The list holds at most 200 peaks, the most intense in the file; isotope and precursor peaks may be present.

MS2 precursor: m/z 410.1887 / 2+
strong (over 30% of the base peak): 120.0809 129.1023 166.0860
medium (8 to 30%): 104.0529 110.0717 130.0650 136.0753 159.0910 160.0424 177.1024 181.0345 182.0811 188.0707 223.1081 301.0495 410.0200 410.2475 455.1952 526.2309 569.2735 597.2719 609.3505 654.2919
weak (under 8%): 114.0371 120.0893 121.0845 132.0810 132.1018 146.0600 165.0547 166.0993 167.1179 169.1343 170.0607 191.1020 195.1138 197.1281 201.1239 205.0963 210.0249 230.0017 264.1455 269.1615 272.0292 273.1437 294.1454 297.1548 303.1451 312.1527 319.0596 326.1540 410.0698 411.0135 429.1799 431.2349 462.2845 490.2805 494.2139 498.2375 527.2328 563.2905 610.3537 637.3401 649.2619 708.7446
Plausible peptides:
* PPMEAAGF (confidence 99%)
Precursor mass error: -0.5 ppm | Share of listed intensity explained: 47% | Backbone bonds with an ion: 6 of 7 | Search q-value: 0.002 | Peptide ends: one end was not made by the enzyme
Peak annotations: 104.0529 imm M; 120.0809 imm F; 121.0845 imm F iso1; 166.0860 y1+; 167.1179 a2+; 177.1024 b2-H2O+; 195.1138 b2+; 205.0963 y2-H2O+; 223.1081 y2+; 294.1454 y3+; 326.1540 b3+; 429.1799 internal-PMEA; 455.1952 b4+; 498.2375 a5+; 526.2309 b5+; 527.2328 b5+ iso1; 569.2735 a6+; 597.2719 b6+; 654.2919 b7+

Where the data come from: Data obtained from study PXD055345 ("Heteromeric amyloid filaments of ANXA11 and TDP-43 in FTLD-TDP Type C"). The sample under study is from Homo sapiens. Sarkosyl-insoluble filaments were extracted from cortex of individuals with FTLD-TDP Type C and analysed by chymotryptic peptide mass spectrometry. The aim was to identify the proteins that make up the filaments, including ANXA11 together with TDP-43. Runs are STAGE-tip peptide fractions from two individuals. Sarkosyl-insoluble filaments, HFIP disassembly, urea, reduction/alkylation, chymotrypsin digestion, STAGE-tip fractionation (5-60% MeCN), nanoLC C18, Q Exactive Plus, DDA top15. Experimental condition: material: prefrontal cortex, sarkosyl-insoluble filament extract; clinical group: FTLD-TDP type C; extract: sarkosyl-insoluble, chymotrypsin digest; fraction: 1. The protease here was chymotrypsin. Instrument used: Q Exactive Plus. Fragmentation used: HCD.